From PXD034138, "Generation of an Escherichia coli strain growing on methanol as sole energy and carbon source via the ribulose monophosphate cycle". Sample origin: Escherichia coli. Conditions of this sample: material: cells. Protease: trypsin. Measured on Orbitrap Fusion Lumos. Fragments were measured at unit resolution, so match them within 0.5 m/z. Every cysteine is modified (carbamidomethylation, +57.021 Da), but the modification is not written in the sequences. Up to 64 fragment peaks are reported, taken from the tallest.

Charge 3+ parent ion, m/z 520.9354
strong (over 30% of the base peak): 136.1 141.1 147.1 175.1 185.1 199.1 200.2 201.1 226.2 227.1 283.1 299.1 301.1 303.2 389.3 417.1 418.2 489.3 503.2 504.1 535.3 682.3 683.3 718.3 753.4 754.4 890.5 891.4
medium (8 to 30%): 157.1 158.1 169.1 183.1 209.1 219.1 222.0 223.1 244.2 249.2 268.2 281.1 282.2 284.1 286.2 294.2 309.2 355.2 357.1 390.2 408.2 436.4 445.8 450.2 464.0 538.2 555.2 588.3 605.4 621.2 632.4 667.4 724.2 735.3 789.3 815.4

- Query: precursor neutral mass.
  Result 1559.784 Da; calc: (m/z − 1.00728) × 3.

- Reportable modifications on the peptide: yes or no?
  None.

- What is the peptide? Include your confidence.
  IDKEGQHAFVNFR (99%)

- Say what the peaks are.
  * 175.1 = y1
* 201.1 = a2
* 268.2 = y4++
* 357.1 = b3
* 418.2 = y3-H2O
* 436.4 = y3
* 445.8 = y7++
* 535.3 = y4
* 538.2 = y9++
* 682.3 = y5
* 683.3 = y5 13C
* 724.2 = y12++
* 753.4 = y6
* 890.5 = y7

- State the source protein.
  Protein YceI (yceI, P0A8X3), residues 27 to 39.

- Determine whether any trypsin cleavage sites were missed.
  1: after K3.

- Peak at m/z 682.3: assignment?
  It is y5 at m/z 682.3: the last 5 residues (FVNFR), charge 1+.

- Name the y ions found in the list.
  y1, y3, y4, y5, y6, y7, y9 and y12.